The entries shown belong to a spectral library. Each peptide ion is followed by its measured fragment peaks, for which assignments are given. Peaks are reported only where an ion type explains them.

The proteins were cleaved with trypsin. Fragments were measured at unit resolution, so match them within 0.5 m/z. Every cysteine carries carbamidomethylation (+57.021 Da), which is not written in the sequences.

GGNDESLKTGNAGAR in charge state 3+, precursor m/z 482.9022
303.1 27 y3+
374.2 17 y4+
387.7 36 y8++
444.2 36 y9++
451.8 17 b9++
455.1 17 b5-H2O+
473.2 100 b5+
476.9 85 p-H2O+++
545.3 22 y6+
552.3 68 y11++
609.8 72 y12++
646.4 28 y7+
666.9 34 y13++
Posterior probability: 99%